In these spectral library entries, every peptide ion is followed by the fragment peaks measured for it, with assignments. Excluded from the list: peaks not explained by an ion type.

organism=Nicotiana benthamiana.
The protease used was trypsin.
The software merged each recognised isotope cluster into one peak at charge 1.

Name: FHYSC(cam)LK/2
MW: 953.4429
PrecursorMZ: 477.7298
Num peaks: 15
110.071 999 imm H
120.081 138 imm F
129.102 251 y1-H2O
130.086 116 y1-NH3
133.043 40 imm C(cam)
136.076 104 imm Y
147.113 218 y1
257.140 125 a2
260.197 42 y2
285.135 295 b2
420.227 39 y3
448.198 45 b3
507.258 104 y4
670.322 428 y5
807.382 499 y6
P(correct): 99%

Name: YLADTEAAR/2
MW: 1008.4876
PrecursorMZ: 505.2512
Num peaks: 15
102.055 18 imm E
136.075 579 imm Y
143.081 12 int. AA
158.092 14 y1-NH3
175.119 80 y1
246.156 12 y2
249.159 567 a2
277.154 190 b2
317.193 37 y3
446.236 30 y4
547.283 193 y5
662.309 189 y6
715.334 21 y7-H2O
733.346 999 y7
846.430 158 y8
P(correct): 99%

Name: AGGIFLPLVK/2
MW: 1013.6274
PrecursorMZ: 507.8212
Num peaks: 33
101.071 59 a2
120.081 126 imm F
129.066 134 b2
129.102 30 y1-H2O
130.086 39 y1-NH3
143.118 321 int. GI-CO
147.113 88 y1
171.113 36 int. GI
183.149 50 int. LP-CO
186.087 184 b3
211.144 108 int. LP
228.134 27 int. GGI
228.170 15 y2-H2O
233.165 57 int. IF-CO
246.181 91 y2
261.160 65 int. IF
271.176 427 a4
299.171 83 b4
310.212 117 int. PLV
318.181 27 int. GIF
324.228 19 int. LPL
358.212 42 int. FLP
359.263 15 y3
418.244 37 a5
423.296 24 int. LPLV
446.239 23 b5
456.318 674 y4
471.297 59 int. IFLP
569.402 233 y5
716.470 999 y6
829.555 46 y7
886.576 103 y8
943.597 110 y9
P(correct): 99%

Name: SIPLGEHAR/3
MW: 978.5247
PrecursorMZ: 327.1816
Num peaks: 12
102.055 43 imm E
110.071 168 imm H
112.087 43 imm R-NH3
173.128 999 a2
175.119 287 y1
183.113 42 b2-H2O
201.124 206 b2
246.156 52 y2
383.215 87 y3
569.278 874 y5
682.363 636 y6
779.416 303 y7
P(correct): 95%

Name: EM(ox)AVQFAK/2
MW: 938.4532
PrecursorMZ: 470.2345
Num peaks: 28
101.071 68 imm Q
102.055 104 a1
120.081 109 imm F
129.102 359 y1-H2O
130.086 130 y1-NH3
143.117 92 int. AV-CO
147.113 346 y1
171.113 56 int. AV
200.139 41 y2-H2O
201.123 52 y2-NH3
213.087 121 b2-CH4SO
218.150 187 y2
228.133 68 int. VQ
259.074 499 b2-H2O
277.086 57 b2
299.171 70 int. AVQ
330.111 454 b3-H2O
347.170 35 int. QFA
365.218 335 y3
405.711 44 y7++
429.179 105 b4-H2O
446.238 73 int. AVQF
475.265 96 y4-H2O
476.248 265 y4-NH3
493.277 441 y4
592.344 309 y5
663.381 999 y6
746.418 111 y7-CH4SO
P(correct): 99%